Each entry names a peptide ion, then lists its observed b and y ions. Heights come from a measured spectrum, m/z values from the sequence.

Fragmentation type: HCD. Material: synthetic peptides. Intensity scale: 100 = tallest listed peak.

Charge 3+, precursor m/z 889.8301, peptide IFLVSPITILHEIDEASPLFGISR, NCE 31
175.12	9	y1
261.16	100	b2
374.24	33	b3
395.23	4	y7 2+
432.26	6	y4
473.31	3	b4
579.32	7	y5
785.90	12	y14 2+
789.46	19	y7
842.44	6	y15 2+
876.49	13	y8
896.50	5	b16 2+
947.53	10	y9
949.50	11	y17 2+
1054.57	27	y19 2+
1076.57	17	y10
1098.09	26	y20 2+
1147.62	13	y21 2+
1191.60	17	y11
1203.67	3	b22 2+
1204.17	17	y22 2+
1277.70	3	y23 2+
1304.68	17	y12
1433.73	14	y13
1570.79	23	y14
1683.87	11	y15

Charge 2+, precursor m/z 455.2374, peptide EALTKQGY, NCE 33
182.08	89	y1
201.09	31	b2
239.10	26	y2
314.17	7	b3
355.20	6	y6 2+
367.16	38	y3
495.26	63	y4
596.30	100	y5
709.39	24	y6
780.43	4	y7

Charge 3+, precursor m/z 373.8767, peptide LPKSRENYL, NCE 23
132.10	28	y1
211.14	4	b2
295.17	5	y2
356.21	2	b6 2+
413.23	47	b7 2+
455.24	6	y7 2+
494.76	100	b8 2+
503.77	91	y8 2+
781.38	6	y6
825.46	4	b7
909.48	2	y7

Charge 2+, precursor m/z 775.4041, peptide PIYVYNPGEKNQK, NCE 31
147.11	7	y1
211.14	70	b2
275.17	3	y2
374.21	83	b3
389.21	13	y3
457.74	2	y8 2+
473.28	35	b4
517.31	15	y4
539.27	9	y9 2+
588.80	4	y10 2+
636.34	13	b5
646.35	3	y5
670.34	33	y11 2+
703.37	9	y6
726.88	9	y12 2+
750.38	13	b6
800.43	100	y7
914.47	38	y8
1033.50	3	b9
1077.53	59	y9
1176.60	30	y10
1275.64	3	b11
1339.66	38	y11
1452.75	2	y12

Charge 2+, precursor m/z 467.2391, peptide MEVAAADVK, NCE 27
147.11	5	y1
246.18	26	y2
261.09	92	b2
287.66	2	y6 2+
337.20	3	y7 2+
360.16	14	b3
361.21	6	y3
431.20	2	b4
432.25	8	y4
503.28	22	y5
574.32	61	y6
673.39	100	y7
802.43	33	y8

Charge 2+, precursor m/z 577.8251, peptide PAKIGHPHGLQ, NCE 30
147.08	64	y1
169.10	32	b2
260.16	8	y2
297.19	45	b3
317.18	10	y3
410.28	48	b4
419.74	15	b8 2+
448.25	19	b9 2+
454.24	15	y4
467.30	10	b5
493.78	67	y9 2+
504.79	68	b10 2+
529.30	43	y10 2+
551.29	100	y5
604.36	61	b6
688.35	8	y6
701.41	3	b7
745.37	67	y7
838.47	20	b8
858.46	54	y8
895.49	7	b9
986.55	28	y9
1008.57	13	b10
1057.59	17	y10

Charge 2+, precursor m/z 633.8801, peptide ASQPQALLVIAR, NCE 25
159.08	1	b2
175.12	3	y1
246.16	5	y2
287.14	6	b3
359.24	7	y3
458.31	8	y4
490.82	80	y9 2+
554.85	6	y10 2+
571.39	11	y5
583.28	1	b6
684.48	8	y6
696.37	3	b7
755.51	11	y7
809.45	2	b8
883.57	4	y8
980.63	100	y9